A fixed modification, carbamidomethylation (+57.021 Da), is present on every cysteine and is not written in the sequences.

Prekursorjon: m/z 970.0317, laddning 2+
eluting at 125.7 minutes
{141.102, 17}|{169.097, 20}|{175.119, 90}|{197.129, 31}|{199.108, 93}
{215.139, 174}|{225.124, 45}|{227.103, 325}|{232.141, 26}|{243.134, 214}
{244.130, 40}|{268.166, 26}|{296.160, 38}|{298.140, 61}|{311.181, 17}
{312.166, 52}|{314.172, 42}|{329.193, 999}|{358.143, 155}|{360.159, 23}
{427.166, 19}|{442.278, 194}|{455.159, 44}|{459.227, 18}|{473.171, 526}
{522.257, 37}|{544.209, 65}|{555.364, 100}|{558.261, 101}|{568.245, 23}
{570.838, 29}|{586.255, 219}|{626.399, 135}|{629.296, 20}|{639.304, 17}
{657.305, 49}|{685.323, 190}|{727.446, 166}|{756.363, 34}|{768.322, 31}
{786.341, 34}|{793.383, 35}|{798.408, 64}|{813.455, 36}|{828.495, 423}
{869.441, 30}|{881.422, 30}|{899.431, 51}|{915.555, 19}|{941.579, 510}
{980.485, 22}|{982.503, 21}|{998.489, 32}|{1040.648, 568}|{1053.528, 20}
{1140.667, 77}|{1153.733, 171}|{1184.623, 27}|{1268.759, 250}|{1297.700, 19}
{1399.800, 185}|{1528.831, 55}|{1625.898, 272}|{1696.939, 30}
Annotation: 141.10 = int AP-CO, 169.10 = int AP, 175.12 = y1, 199.11 = int PE-CO, 215.14 = a2, 225.12 = b2-H2O, 227.10 = int PE, 232.14 = y2, 243.13 = b2, 268.17 = int IPG, 296.16 = b3-H2O, 298.14 = int APE, 311.18 = y3-H2O, 312.17 = y3-NH3, 314.17 = b3, 329.19 = y3, 358.14 = int PEM, 360.16 = int MDI, 442.28 = y4, 459.23 = int MDIV, 473.17 = int PEMD, 522.26 = b5-H2O, 555.36 = y5, 586.26 = int PEMDI, 626.40 = y6, 685.32 = int PEMDIV, 727.45 = y7, 768.32 = b7-H2O, 786.34 = b7, 813.46 = y15(2+), 828.50 = y8, 941.58 = y9, 980.49 = b9-H2O, 998.49 = b9, 1040.65 = y10, 1153.73 = y11, 1268.76 = y12, 1399.80 = y13, 1528.83 = y14, 1625.90 = y15, 1696.94 = y16
Peptide call: ELAPEMDIVITTALIPGR [confident, 99%]
PTMs: none
Calculated monoisotopic mass: 1938.0496 Da
Precursor mass error: -0.4 ppm
Intensity explained: 88%
Bonds covered: 16 of 17
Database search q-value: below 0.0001
Protein: NAD(P) transhydrogenase subunit alpha (Pden_4048, A1B9C0)
Residues: 249-266
Organism: Paracoccus denitrificans
Precursor neutral mass: 1938.049 Da
Stretches of unproven order: E1-L2

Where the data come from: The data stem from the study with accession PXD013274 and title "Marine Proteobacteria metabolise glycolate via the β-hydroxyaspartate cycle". Material from Paracoccus denitrificans PD1222 was analysed. Mid-exponential cells in minimal medium with succinate or glycolate; SDS lysis with heat and sonication, TCEP reduction, iodoacetamide alkylation, SP3 cleanup, trypsin digestion, C18 desalting; LC-MS/MS on Q Exactive. Experimental condition: strain: PD1222; material: cells; time: mid-exponential phase; extract: SDS lysate, tryptic peptides (SP3). Protein cleavage by trypsin. Note that the instrument was Q Exactive.